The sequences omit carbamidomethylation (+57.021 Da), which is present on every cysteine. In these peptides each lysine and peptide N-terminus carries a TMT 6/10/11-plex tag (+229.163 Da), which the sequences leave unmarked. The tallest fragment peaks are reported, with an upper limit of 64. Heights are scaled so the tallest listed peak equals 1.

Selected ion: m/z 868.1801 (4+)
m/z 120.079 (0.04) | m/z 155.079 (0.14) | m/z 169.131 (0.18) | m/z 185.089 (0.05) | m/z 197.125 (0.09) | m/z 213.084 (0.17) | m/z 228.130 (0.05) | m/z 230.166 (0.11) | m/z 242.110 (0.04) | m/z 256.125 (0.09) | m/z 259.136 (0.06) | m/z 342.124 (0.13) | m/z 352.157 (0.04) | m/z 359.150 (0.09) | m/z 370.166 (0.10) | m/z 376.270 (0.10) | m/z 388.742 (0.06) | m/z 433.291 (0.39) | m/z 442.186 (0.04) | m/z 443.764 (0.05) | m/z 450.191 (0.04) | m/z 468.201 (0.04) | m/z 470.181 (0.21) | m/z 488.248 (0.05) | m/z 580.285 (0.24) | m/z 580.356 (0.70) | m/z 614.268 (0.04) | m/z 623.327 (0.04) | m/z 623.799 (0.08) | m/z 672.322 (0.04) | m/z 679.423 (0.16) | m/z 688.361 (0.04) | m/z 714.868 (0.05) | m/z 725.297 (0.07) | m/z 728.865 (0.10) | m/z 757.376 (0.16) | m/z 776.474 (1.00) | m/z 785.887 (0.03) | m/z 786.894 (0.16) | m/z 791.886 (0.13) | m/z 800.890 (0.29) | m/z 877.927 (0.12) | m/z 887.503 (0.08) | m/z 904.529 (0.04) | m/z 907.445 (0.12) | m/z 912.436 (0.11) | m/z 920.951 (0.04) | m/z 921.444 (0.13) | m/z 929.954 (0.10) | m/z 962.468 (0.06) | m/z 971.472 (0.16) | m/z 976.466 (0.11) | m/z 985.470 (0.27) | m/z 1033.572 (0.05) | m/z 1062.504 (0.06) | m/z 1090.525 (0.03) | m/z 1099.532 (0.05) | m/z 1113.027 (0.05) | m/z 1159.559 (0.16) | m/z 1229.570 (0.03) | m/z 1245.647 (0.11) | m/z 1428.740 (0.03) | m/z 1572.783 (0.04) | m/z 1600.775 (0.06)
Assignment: EESLAREDSPLGSPGSQPGTPDEQPVFGK (99%)
Mods: only the fixed ones; Chemical formula: C144[13C]8H239N37[15N]2O53; Mass error: -14.4 ppm; Matched intensity: 83%; Measured neutral mass: 3468.691 Da; Residues whose order the peaks leave open: E1-E2, S3-L4, A5-D8, P14-G15, P18-G19, P21-D22
Peak assignments: 120.079 F immonium, 155.079 internal PG, 169.131 internal PV-CO, 185.089 internal SP, 197.125 internal PV, 213.084 internal PD, 230.166 intact tag, 242.110 internal GSP, 256.125 internal PGT, 342.124 internal PDE, 370.166 internal PGSQ, 376.270 y1, 388.742 y5^2, 433.291 y2, 468.201 internal PGTPD, 470.181 internal PDEQ, 488.248 b2, 580.285 b8^2, 580.356 y3, 623.327 y9^2, 623.799 b9^2, 672.322 b10^2, 679.423 y4, 688.361 b4, 728.865 b11^2, 757.376 b12^2, 776.474 y5, 791.886 b13-H2O^2, 800.890 b13^2, 877.927 b15^2, 887.503 y6-NH3, 904.529 y6, 912.436 b16-H2O^2, 921.444 b16^2, 976.466 b17-H2O^2, 985.470 b17^2, 1033.572 y7, 1062.504 b19^2, 1113.027 b20^2, 1159.559 b8, 1229.570 b9-NH3, 1245.647 y9, 1572.783 a13, 1600.775 b13

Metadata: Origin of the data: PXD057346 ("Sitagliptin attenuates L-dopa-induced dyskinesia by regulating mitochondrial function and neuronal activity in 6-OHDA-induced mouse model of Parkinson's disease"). Sample species: Mus musculus. Conditions of this sample: run type: fraction series; material: striatum; mixed conditions: vehicle + L-dopa and sitagliptin + L-dopa; fraction: fraction 05. The protein sample was treated with trypsin for digestion. For these measurements the instrument was Orbitrap Exploris 240 and fragmentation was done by HCD.